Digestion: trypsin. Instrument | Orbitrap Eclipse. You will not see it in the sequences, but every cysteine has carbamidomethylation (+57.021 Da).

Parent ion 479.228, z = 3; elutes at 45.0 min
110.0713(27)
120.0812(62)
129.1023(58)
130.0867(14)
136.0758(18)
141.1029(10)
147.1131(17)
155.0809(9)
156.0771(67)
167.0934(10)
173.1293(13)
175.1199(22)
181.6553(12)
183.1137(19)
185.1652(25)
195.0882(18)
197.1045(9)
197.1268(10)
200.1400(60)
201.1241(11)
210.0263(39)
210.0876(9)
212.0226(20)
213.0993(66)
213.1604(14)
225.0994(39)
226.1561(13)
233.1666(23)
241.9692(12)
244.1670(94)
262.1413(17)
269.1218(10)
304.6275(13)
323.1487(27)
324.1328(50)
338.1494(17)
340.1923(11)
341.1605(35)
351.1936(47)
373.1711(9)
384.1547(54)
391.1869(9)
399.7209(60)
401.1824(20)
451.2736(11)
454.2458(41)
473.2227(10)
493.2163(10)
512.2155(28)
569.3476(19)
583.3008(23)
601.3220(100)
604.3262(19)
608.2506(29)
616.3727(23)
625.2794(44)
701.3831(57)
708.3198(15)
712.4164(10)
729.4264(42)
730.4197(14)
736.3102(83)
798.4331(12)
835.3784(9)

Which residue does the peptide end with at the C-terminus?
H = histidine.

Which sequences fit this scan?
{"SHPGGGDQVFIQGH": "secure, 99%"}

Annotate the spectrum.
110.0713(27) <immonium H>
120.0812(62) <immonium F>
129.1023(58) <?>
130.0867(14) <?>
136.0758(18) <?>
141.1029(10) <?>
147.1131(17) <?>
155.0809(9) <?>
156.0771(67) <y_1>
167.0934(10) <?>
173.1293(13) <?>
175.1199(22) <?>
181.6553(12) <?>
183.1137(19) <?>
185.1652(25) <?>
195.0882(18) <y_2-H2O>
197.1045(9) <a_2>
197.1268(10) <?>
200.1400(60) <?>
201.1241(11) <?>
210.0263(39) <?>
210.0876(9) <?>
212.0226(20) <?>
213.0993(66) <y_2>
213.1604(14) <?>
225.0994(39) <b_2>
226.1561(13) <?>
233.1666(23) <?>
241.9692(12) <?>
244.1670(94) <?>
262.1413(17) <?>
269.1218(10) <?>
304.6275(13) <b_7++>
323.1487(27) <y_3-H2O>
324.1328(50) <y_3-NH3>
338.1494(17) <?>
340.1923(11) <?>
341.1605(35) <y_3>
351.1936(47) <?>
373.1711(9) <?>
384.1547(54) <int PGGGD>
391.1869(9) <?>
399.7209(60) <?>
401.1824(20) <?>
451.2736(11) <?>
454.2458(41) <y_4>
473.2227(10) <precursor-H2O+++>
493.2163(10) <b_6>
512.2155(28) <int PGGGDQ>
569.3476(19) <?>
583.3008(23) <?>
601.3220(100) <y_5>
604.3262(19) <?>
608.2506(29) <b_7>
616.3727(23) <?>
625.2794(44) <?>
701.3831(57) <?>
708.3198(15) <?>
712.4164(10) <?>
729.4264(42) <?>
730.4197(14) <?>
736.3102(83) <b_8>
798.4331(12) <?>
835.3784(9) <b_9>

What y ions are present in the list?
y1, y2, y3, y4 and y5.

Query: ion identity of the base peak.
The m/z 601.3220 peak is y_5, meaning the last 5 residues (FIQGH), charge 1+.

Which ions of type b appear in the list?
b2, b6, b7, b8 and b9.